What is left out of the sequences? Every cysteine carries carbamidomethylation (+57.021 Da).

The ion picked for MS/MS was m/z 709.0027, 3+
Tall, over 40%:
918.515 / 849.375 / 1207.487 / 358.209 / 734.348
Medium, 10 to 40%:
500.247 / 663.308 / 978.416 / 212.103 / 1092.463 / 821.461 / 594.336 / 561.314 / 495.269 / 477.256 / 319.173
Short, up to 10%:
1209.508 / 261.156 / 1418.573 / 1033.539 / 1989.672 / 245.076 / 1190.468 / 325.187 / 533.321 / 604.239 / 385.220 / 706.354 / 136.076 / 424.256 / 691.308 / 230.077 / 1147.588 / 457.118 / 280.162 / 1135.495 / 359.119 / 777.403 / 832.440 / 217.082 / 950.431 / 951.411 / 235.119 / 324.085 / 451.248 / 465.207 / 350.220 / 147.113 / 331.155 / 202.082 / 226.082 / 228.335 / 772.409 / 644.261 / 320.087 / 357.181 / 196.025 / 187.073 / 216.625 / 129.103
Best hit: RLDDYADENDPNIVHPNK
Assignment confidence: 99%
Molecular formula: C90H137N27O33
Error: -0.4 ppm
Intensity explained: 89%
Protein: GTP-binding protein 10 homolog (LOC113504435, A0A7E5WQ93)
Location: 353-370
Organism: Trichoplusia ni
Observed mass: 2123.986 Da
Order not fixed by the main ion series: R1-D3
Peak annotations: 129.103 [y_1-H2O]; 136.076 [immonium Y]; 147.113 [y_1]; 187.073 [internal-AD]; 202.082 [internal-ND-CO]; 212.103 [internal-PN]; 217.082 [internal-DE-CO]; 230.077 [internal-ND]; 235.119 [internal-HP]; 245.076 [internal-DE]; 261.156 [y_2]; 325.187 [internal-PNI]; 350.220 [internal-IVH]; 358.209 [y_3]; 359.119 [internal-DEN]; 385.220 [b_3]; 424.256 [internal-PNIV]; 451.248 [y_8-NH3++]; 477.256 [y_4-H2O]; 495.269 [y_4]; 500.247 [b_4]; 561.314 [internal-PNIVH]; 594.336 [y_5]; 644.261 [b_11-NH3++]; 663.308 [b_5]; 706.354 [a_6]; 734.348 [b_6]; 821.461 [y_7]; 849.375 [b_7]; 918.515 [y_8]; 978.416 [b_8]; 1033.539 [y_9]; 1092.463 [b_9]; 1147.588 [y_10]; 1190.468 [b_10-NH3]; 1207.487 [b_10]; 1418.573 [b_12]

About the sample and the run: The study covers Spodoptera frugiperda and Trichoplusia ni. Sample conditions: strain: High Five; material: cells; extract: tryptic peptides, high pH reversed-phase prefractionated; method: MaxQuant Andromeda peak list, HCD FTMS. The digesting enzyme was trypsin. Multiply charged fragments may be listed at their singly charged m/z, since the data were charge-deconvoluted.